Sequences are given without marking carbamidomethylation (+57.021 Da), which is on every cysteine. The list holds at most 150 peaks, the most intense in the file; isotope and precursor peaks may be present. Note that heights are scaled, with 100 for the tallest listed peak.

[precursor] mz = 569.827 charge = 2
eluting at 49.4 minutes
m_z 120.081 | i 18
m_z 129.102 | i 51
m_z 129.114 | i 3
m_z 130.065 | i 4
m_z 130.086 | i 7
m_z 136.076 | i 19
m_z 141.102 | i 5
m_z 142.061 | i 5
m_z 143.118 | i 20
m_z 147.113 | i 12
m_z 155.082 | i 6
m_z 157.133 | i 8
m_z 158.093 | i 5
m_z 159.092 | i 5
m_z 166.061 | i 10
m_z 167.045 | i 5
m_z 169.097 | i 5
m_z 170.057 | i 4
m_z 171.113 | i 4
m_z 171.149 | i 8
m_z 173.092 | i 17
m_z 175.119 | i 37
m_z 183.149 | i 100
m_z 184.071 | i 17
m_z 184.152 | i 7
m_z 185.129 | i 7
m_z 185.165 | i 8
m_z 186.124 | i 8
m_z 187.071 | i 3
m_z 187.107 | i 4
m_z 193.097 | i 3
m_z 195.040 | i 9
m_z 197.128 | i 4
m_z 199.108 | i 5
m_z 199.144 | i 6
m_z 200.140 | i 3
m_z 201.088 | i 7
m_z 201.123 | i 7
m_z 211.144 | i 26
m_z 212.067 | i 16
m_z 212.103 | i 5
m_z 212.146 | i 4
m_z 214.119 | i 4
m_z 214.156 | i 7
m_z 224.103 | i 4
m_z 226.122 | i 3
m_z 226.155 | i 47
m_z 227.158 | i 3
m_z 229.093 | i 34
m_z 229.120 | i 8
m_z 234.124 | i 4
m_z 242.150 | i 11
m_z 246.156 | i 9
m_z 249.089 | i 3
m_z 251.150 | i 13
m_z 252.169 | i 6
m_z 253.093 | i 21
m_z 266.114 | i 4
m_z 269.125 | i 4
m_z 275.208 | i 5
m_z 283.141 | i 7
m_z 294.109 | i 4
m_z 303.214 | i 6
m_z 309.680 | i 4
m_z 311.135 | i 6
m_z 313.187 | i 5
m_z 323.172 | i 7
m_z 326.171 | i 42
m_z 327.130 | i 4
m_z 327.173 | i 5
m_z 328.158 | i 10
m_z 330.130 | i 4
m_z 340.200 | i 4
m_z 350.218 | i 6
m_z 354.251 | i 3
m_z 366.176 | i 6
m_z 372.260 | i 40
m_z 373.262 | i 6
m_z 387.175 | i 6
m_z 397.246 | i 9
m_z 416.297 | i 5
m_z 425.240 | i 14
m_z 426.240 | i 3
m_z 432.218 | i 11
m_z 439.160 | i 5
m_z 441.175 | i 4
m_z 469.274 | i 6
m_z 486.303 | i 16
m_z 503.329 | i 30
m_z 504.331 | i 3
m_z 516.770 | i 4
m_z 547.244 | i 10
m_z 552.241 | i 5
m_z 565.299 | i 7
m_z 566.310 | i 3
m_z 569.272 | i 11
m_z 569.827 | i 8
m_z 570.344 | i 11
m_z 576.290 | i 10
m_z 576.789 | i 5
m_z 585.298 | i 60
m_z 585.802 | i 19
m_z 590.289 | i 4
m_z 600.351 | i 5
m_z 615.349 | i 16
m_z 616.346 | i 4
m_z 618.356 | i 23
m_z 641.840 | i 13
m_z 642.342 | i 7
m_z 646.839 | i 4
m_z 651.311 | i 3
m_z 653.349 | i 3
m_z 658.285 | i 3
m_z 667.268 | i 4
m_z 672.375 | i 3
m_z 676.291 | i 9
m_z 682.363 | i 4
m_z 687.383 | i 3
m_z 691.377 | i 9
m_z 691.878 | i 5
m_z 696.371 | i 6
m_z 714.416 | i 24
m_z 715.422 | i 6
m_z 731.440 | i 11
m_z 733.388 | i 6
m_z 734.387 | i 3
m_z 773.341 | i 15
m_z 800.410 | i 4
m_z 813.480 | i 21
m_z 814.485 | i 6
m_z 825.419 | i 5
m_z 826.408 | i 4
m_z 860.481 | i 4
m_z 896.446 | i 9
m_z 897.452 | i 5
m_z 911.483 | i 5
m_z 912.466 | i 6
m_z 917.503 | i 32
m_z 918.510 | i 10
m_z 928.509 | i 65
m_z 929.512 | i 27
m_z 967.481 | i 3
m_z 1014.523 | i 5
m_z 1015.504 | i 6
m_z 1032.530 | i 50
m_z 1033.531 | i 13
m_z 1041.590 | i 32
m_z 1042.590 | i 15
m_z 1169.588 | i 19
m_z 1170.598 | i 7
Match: PLDVVENPKK - 0.99
Modifications: none; Chemical formula: C51H87N13O16; Monoisotopic mass: 1137.6394 Da; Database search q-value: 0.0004; From protein: DL-methionine transporter subunit periplasmic-binding component of ABC superfamily (metQ, Q1LQF4); Protein positions: 162-171; Protein's organism: Cupriavidus metallidurans; Neutral mass: 1137.639 Da; Specificity: one end was not made by the enzyme
Fragment ions: 183.149 (a2), 928.509 (y8), 129.102 (y1-H2O), 326.171 (b3), 372.260 (y3), 1041.590 (y9), 929.512 (y8+i), 211.144 (b2), 714.416 (y6), 813.480 (y7), 486.303 (y4), 615.349 (y5), 1042.590 (y9+i), 425.240 (b4), 147.113 (y1), 397.246 (a4), 569.827 (prec(2+)), 184.152 (a2+i), 130.086 (y1-NH3), 373.262 (y3+i), 715.422 (y6+i), 814.485 (y7+i), 469.274 (y4-NH3), 911.483 (y8-NH3), 327.173 (b3+i), 275.208 (y2), 340.200 (internal NPK), 212.146 (b2+i), 354.251 (y3-H2O), 426.240 (b4+i), 653.349 (b6)

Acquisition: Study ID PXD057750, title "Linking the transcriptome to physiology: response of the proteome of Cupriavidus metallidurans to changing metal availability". The biological source of the sample is Cupriavidus metallidurans CH34. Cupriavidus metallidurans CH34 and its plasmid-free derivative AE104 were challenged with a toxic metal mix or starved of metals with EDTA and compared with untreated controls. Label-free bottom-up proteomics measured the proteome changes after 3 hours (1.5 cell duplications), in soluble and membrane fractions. enzyme=trypsin. The instrument in this experiment was Orbitrap Exploris 480; ions were fragmented by HCD.